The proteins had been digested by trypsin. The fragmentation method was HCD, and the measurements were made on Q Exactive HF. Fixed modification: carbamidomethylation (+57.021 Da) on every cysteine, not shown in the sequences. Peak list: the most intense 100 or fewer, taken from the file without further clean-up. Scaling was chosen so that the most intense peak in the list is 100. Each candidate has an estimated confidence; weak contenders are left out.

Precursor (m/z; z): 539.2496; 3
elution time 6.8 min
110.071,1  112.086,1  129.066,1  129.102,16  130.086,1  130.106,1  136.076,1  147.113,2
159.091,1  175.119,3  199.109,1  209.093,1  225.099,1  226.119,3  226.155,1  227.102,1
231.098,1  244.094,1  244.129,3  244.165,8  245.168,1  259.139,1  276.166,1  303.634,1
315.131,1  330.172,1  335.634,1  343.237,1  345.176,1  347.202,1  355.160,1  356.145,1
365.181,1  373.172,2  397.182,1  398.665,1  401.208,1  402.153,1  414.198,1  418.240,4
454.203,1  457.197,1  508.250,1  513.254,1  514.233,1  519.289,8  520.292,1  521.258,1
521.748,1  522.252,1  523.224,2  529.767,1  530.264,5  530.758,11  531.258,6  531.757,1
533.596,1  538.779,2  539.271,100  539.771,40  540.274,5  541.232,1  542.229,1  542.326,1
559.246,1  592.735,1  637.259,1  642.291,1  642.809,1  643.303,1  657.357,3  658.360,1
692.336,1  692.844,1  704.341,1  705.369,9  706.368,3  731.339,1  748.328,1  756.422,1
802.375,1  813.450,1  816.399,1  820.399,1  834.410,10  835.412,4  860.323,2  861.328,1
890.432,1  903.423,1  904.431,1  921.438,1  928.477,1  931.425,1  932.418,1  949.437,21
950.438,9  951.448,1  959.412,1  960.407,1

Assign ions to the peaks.
m/z 147.113: y(1) +K
m/z 244.165: y(2) +P
m/z 343.237: y(3) +V
m/z 542.326: y(5) +QA
m/z 657.357: y(6) +D
m/z 756.422: y(7) +V
m/z 813.450: y(8) +G
m/z 928.477: y(9) +D
m/z 225.099: b(2) +SH
m/z 397.182: b(4) +TA
m/z 454.203: b(5) +G
m/z 541.232: b(6) +S
m/z 402.153: b(8)(2+) +M[Oxidation]D
m/z 860.323: b(9) +G
m/z 637.259: b(13)(2+)
m/z 129.102: y(1)-H2O
m/z 130.086: y(1)-NH3
m/z 226.155: y(2)-H2O
m/z 523.224: b(6)-H2O
m/z 335.634: b(7)-H2O(2+)
m/z 592.735: b(12)-H2O(2+)
m/z 110.071: immonium H
m/z 130.106: y(1)-H2O 13C
m/z 245.168: y(2) 13C
m/z 658.360: y(6) 13C
m/z 861.328: b(9) 13C

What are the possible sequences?
SHTAGSM[Oxidation]DGVDQAVPK
Reliability: almost certain
Probably mixed in: KDEWTAATR (2+, m/z 539.27): y(1) 175.119, b(2) 244.129, y(2) 276.166, y(3) 347.202, b(3) 373.172, y(4) 418.240, y(5) 519.289, y(6) 705.369, b(6) 731.339, b(7) 802.375, y(7) 834.410, b(8) 903.423, y(8) 949.437